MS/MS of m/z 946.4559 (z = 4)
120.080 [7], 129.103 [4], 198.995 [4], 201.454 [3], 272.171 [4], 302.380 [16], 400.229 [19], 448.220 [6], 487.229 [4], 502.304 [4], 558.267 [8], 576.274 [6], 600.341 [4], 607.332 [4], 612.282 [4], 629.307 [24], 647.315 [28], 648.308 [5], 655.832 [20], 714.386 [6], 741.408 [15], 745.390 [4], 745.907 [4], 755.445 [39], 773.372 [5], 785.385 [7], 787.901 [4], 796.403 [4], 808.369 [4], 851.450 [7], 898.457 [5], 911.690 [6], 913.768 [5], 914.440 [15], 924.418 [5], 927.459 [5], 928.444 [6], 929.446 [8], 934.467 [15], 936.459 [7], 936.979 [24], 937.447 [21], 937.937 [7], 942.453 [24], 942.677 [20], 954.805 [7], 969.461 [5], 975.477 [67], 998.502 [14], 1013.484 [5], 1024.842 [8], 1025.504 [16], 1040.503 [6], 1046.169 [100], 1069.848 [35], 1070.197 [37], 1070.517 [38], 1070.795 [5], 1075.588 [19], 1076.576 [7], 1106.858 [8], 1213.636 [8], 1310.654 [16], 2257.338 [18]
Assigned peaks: 400.23 -> y4, 851.45 -> y9, 998.50 -> y10, 1310.65 -> y14, 655.83 -> y14++, 934.47 -> y19++, 975.48 -> y29+++, 1046.17 -> y31+++, 1069.85 -> y32+++, 448.22 -> b5, 576.27 -> b6, 647.32 -> b7, 1013.48 -> b11, 558.27 -> b6-H2O, 629.31 -> b7-H2O, 120.08 -> immonium F
Top hit: AAFGTQAPDPGSTESLQEKPM(ox)EIAPSAGFGGSLHPGAR
Confidence: 0.90
Modifications: oxidation on M21 | Chemical formula: C163H252N46O56S | Mass error: -1.6 ppm | Explained intensity: 43% | Bonds covered: 10 of 37 | Taxon: Homo sapiens | Observed mass: 3781.794 Da | Residues the ladder does not order: A1-T5, P8-D9, P10-G11, S12-K19, P20-A24, P25-G28, G30-H34, P35-R38

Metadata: Organism of origin: Homo sapiens. Experimental condition: material: cultured breast cancer cells. The protease here was trypsin. Ion dissociation was performed by HCD.